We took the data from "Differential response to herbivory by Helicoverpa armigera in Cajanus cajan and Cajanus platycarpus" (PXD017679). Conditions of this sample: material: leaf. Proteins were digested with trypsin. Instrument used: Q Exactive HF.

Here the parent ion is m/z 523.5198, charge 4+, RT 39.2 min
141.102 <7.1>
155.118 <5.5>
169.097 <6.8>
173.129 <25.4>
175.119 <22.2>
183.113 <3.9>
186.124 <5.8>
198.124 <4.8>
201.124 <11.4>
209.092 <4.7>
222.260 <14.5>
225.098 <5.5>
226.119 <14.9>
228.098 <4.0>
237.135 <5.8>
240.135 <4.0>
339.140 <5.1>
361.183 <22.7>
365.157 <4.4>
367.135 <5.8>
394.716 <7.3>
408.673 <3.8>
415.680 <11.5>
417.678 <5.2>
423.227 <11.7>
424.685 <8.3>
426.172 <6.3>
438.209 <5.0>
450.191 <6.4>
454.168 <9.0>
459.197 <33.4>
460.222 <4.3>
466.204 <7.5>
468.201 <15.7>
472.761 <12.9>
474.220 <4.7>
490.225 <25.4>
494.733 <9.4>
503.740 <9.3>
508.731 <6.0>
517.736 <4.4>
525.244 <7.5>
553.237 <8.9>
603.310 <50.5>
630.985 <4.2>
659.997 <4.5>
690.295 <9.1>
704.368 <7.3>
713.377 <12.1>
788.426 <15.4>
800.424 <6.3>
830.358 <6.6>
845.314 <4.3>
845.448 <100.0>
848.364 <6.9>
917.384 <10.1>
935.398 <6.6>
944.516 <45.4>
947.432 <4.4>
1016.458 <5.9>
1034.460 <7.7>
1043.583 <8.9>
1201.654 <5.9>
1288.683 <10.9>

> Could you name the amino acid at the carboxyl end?
The residue is arginine (R).

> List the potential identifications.
LSGGDHVHSGTVVGK(cam)LEGER
How sure: 0.90

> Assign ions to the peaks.
- a2, 173.129
- y1, 175.119
- b2-H2O, 183.113
- b2, 201.124
- int(HS), 225.098
- int(HV), 237.135
- b3-H2O, 240.135
- y3, 361.183
- int(GGDH), 367.135
- y6^2, 394.716
- y7^2, 423.227
- y8^2, 472.761
- b10^2, 474.220
- y4, 490.225
- y5, 603.310
- y18^3, 630.985
- y19^3, 659.997
- y13-H2O^2, 704.368
- y13^2, 713.377
- y6, 788.426
- y7, 845.448
- y8, 944.516
- b10, 947.432
- y9, 1043.583
- y11, 1201.654
- y12, 1288.683

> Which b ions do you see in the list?
b2 and b10.

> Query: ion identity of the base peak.
It is y7 at m/z 845.448: the last 7 residues (GKLEGER), charge 1+.

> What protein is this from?
Ribulose bisphosphate carboxylase large chain (rbcL, O63094), residues 320 to 339; number of other genes with the same peptide: 1.